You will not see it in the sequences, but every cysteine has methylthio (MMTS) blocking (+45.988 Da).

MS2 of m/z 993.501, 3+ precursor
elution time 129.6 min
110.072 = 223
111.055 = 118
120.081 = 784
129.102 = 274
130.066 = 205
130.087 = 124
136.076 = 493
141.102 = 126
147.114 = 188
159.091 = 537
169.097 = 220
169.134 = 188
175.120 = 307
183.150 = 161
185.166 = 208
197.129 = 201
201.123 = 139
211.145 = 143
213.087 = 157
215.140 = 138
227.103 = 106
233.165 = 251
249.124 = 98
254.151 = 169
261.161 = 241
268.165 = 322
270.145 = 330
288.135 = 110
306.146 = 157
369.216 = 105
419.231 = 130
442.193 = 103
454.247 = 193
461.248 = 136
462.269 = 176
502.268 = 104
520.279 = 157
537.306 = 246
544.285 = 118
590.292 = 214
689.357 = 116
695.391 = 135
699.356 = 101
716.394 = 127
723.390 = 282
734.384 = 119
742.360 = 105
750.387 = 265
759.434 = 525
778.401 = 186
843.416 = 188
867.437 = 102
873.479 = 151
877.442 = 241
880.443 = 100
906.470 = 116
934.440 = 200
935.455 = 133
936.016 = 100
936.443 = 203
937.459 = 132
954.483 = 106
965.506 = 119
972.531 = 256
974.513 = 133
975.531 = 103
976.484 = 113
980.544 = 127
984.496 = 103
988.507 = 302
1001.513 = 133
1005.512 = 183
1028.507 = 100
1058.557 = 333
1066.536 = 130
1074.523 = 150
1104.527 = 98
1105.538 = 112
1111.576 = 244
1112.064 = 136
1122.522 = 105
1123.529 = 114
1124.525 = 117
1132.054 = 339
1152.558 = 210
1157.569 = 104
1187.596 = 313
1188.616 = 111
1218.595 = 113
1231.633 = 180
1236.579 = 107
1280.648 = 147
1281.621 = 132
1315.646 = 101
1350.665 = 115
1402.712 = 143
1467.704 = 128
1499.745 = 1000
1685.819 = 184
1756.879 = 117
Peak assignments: [(120.081, "immonium F"), (175.120, "y1"), (288.135, "b3-H2O"), (306.146, "b3"), (419.231, "b4"), (461.248, "y4"), (502.268, "b5-H2O"), (520.279, "b5"), (590.292, "y5"), (689.357, "y6"), (716.394, "b7"), (877.442, "y8"), (1005.512, "y9"), (1074.523, "y21-H2O(2+)"), (1123.529, "y22-NH3(2+)"), (1132.054, "y22(2+)"), (1280.648, "y25(2+)"), (1467.704, "y13")]
Assignment: ASFITPVPGGVGPMTVAMLM(ox)QSTVESAQR, 60%; alternatively ASFITPVPGGVGPMTVAM(ox)LMQSTVESAQR, 25%

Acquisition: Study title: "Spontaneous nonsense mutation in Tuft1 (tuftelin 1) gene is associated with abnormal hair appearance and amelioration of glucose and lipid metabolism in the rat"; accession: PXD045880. The sample comes from Rattus norvegicus. Conditions of this sample: strain: BXH6 recombinant inbred; material: liver; genotype: wild type. The digesting enzyme was trypsin. The fragmentation method was HCD, and the measurements were made on Orbitrap Exploris 480.